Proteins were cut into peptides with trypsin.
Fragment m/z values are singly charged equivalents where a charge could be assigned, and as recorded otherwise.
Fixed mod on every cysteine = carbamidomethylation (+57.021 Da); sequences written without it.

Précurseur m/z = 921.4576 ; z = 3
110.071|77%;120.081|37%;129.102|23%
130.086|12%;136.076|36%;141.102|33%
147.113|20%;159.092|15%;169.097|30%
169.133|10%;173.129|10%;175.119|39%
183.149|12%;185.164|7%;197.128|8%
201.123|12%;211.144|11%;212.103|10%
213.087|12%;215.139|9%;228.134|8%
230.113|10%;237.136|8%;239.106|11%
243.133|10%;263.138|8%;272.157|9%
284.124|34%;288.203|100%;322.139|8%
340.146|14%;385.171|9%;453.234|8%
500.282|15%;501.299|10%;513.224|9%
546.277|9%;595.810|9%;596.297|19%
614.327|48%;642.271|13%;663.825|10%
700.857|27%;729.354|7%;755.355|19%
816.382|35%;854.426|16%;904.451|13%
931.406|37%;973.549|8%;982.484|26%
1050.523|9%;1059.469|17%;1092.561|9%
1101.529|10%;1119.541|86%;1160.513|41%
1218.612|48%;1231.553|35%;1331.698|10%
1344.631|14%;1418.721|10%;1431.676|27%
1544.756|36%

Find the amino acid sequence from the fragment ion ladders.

With a charge of 3+, the precursor at m/z 921.4576 amounts to 2761.351 Da as a neutral molecule.

Reading from the C-terminal end, the y series starts at water plus a proton (19.018):
y1 175.119: +156.101 = R
y2 288.203: +113.084 = L/I
y4 500.282: +212.079 = tentatively D + P, order unknown
y5 614.327: +114.045 = N
y6 729.354: +115.027 = D
y7 816.382: +87.028 = S
y8 931.406: +115.024 = D
y9 1059.469: +128.063 = Q
y10 1160.513: +101.044 = T
y11 1231.553: +71.040 = A
y12 1344.631: +113.078 = L/I
y13 1431.676: +87.045 = S
y14 1544.756: +113.080 = L/I
What is left from the last y ion to MH+: 1217.60 = a stretch that the mass alone does not identify

The b series goes from the N-terminus, and its starting value is a proton (1.007):
b2 169.097: +168.090 = tentatively A + P, order unknown
b3 284.124: +115.027 = D
b4 385.171: +101.047 = T
b5 513.224: +128.053 = Q
b6 642.271: +129.047 = E
b7 755.355: +113.084 = L/I
b8 854.426: +99.071 = V
b9 982.484: +128.058 = Q
b10 1119.541: +137.057 = H
b11 1218.612: +99.071 = V
b12 1331.698: +113.086 = L/I
b13 1418.721: +87.023 = S

From these steps alone: [168.090 Da]DTQELVQHVLSLATQDSDN[212.079 Da]LR. Leu and Ile weigh the same, so both are written L.

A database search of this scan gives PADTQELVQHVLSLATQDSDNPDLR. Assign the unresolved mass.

- PA: calculated 168.090, observed 168.090
- PD: calculated 212.080, observed 212.079
Its calculated mass is 2761.352 Da, and the precursor gives 2761.351.

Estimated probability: 0.99
Fragment ions: y1 175.12 | y2 288.20 | y4 500.28 | y5 614.33 | y6 729.35 | y7 816.38 | y8 931.41 | y9 1059.47 | y10 1160.51 | y11 1231.55 | y12 1344.63 | y13 1431.68 | y14 1544.76 | b2 169.10 | b3 284.12 | b4 385.17 | b5 513.22 | b6 642.27 | b7 755.36 | b8 854.43 | b9 982.48 | b10 1119.54 | b11 1218.61 | b12 1331.70 | b13 1418.72 | y12-H2O^2+ 663.83 | b10-H2O 1101.53 | b13-H2O^2+ 700.86 | a2 141.10 | int LS-CO 173.13 | int LS 201.12 | int NP 212.10 | int PD 213.09 | int EL-CO 215.14 | int VQ 228.13 | int TQ 230.11 | int HV 237.14 | int EL 243.13 | Imm-H 110.07